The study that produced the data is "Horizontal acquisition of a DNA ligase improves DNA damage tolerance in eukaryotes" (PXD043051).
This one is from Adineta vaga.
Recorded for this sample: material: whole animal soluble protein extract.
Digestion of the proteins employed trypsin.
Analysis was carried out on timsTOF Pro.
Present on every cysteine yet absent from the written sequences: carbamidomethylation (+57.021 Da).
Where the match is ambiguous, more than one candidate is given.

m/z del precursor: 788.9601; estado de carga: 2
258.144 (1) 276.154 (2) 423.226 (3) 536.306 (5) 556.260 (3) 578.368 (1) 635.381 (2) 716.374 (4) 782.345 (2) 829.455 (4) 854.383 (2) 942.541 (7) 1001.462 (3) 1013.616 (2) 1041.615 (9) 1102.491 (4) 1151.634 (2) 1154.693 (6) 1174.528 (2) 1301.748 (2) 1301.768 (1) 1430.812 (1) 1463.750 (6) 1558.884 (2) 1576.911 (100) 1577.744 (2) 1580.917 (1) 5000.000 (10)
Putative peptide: FIRPSDLIVLFEK
Match confidence: uncertain
Competing matches: FIRPSDLVILFEK, outside chance
These differ by one swap of neighbours.
Peak labels, assuming the first:
y2 276.154
y3 423.226
y4 536.306
y5 635.381
b6 716.374
b7 829.455
b8 942.541
b9 1041.615
b10 1154.693
b11 1301.768
b12 1430.812
y2-H2O 258.144
a9 1013.616
p 1576.911